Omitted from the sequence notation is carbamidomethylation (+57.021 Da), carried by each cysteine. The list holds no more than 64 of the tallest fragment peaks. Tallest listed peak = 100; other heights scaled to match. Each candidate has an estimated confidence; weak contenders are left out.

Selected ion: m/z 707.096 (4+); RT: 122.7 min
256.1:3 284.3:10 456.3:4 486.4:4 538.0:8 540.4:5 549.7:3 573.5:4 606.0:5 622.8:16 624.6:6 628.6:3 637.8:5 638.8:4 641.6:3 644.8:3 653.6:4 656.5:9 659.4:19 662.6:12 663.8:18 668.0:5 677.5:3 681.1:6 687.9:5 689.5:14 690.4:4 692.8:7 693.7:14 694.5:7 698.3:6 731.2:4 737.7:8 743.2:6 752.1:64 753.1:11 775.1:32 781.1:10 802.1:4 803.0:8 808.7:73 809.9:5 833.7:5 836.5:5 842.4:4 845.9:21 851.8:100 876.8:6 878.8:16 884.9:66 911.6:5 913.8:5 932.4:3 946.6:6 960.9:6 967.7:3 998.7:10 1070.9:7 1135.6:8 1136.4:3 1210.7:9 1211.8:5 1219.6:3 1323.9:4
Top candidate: SSVETLELTHLIVEEAYHCGASDVR[+10.0083]
Certainty: 99%
Modifications: a heavy SILAC label on R25; Calculated mass: 2824.3577 Da; Explained intensity: 60%; Cleavages seen: 12 of 24; Protein: Aminopeptidase PepS (pepS, A0A0H3K9D2); Observed mass: 2824.355 Da; Order not shown by the fragments: E4-T5, L6-L8, H10-L11, V13-E14, E15-A16, H18-A21, S22-D23, V24-R25
Ions assigned:
  851.8 y22^3+
  808.7 y14^2+ or y21^3+
  884.9 y23^3+
  752.1 y13^2+
  775.1 y20^3+
  878.8 y23-18^3+ or y23-17^3+
  622.8 y16^3+
  662.6 b12^2+
  284.3 y2
  781.1 b21^3+
  1210.7 b11
  656.5 y17^3+
  538.0 y9^2+
  911.6 y8
  637.8 y11^2+
  1211.8 b11 M+1
  456.3 y8^2+
  1323.9 b12
  256.1 b3-18

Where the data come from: Source organism: Staphylococcus aureus subsp. aureus str. Newman. The digest was prepared with trypsin. The fragments were produced by CID. Fragment tolerance: 0.5 m/z.